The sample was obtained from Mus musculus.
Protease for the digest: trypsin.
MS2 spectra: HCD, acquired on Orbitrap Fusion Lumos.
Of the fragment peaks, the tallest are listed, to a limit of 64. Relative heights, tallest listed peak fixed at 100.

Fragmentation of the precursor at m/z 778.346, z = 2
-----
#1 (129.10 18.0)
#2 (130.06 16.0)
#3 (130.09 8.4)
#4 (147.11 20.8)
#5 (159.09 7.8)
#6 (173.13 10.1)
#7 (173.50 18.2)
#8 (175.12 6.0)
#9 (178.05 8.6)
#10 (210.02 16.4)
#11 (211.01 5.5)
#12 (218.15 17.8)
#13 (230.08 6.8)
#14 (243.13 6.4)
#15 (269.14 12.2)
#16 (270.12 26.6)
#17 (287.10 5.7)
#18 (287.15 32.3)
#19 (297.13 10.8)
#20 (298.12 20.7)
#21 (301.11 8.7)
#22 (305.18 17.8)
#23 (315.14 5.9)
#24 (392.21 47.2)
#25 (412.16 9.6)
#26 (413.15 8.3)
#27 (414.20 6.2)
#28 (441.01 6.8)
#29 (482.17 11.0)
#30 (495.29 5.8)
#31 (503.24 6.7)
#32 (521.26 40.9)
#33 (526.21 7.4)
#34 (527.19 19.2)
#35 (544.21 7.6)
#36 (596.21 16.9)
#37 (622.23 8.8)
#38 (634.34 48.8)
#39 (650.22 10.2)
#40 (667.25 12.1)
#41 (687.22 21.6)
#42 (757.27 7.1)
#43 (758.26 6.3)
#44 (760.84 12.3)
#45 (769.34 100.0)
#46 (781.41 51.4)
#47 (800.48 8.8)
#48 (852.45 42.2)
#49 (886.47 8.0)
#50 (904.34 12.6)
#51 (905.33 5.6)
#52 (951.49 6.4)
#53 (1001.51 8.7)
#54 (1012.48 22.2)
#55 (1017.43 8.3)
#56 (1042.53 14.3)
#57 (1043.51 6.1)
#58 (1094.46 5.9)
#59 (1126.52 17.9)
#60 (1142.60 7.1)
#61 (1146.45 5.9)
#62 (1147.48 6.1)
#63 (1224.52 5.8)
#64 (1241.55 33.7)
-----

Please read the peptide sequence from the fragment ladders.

The precursor at m/z 778.346, charge 2+, has a neutral mass of 1554.677 Da.

y ions, from the C-terminus, starting at water plus a proton (19.018):
y1 147.11: +128.09 = K
y2 218.15: +71.04 = A
y3 305.18: +87.03 = S
y4 392.21: +87.03 = S
y5 521.26: +129.05 = E
y6 634.34: +113.08 = L/I
y7 781.41: +147.07 = F
y8 852.45: +71.04 = A
y9 1012.48: +160.03 = C(+57.02)
y10 1126.52: +114.04 = N
y11 1241.55: +115.03 = a mass that would fit D
Spacing between the final y ion and MH+: 314.13 = a gap (could be Q + W, in either order)

The b ions, taken from the N-terminus, build up from a proton (1.007):
b2 315.14: +314.13 = a gap (could be Q + W, in either order)
b4 544.21: +229.07 = a gap (could be D + N, in either order)

Reading, N- to C-terminus: [314.13 Da][115.03 Da]NC[+57.0215]AFLESSAK (unresolved stretches are given as masses). Each L may be isoleucine.

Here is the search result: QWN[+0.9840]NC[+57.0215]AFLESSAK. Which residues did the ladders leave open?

314.13: QW, 314.138 by calculation
115.03: N[+0.9840], 115.027 by calculation
The peptide's calculated mass is 1554.677 Da.

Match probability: 0.99
Matched peaks:
y1+: 147.11
y2+: 218.15
y3+: 305.18
y4+: 392.21
y5+: 521.26
y6+: 634.34
y7+: 781.41
y8+: 852.45
y9+: 1012.48
y10+: 1126.52
y11+: 1241.55
b2+: 315.14
b4+: 544.21
y1-H2O+: 129.10
y1-NH3+: 130.09
y5-H2O+: 503.24
y11-NH3+: 1224.52
b2-H2O+: 297.13
b2-NH3+: 298.12
b3-H2O+: 412.16
b3-NH3+: 413.15
b4-H2O+: 526.21
b4-NH3+: 527.19
b5-NH3+: 687.22
b6-H2O+: 757.27
b6-NH3+: 758.26
b7-H2O+: 904.34
b7-NH3+: 905.33
b8-H2O+: 1017.43
b9-H2O+: 1146.45
a2+: 287.15
precursor-H2O++: 769.34
internal N[+0.9840]N: 230.08
internal LE: 243.13
imm W: 159.09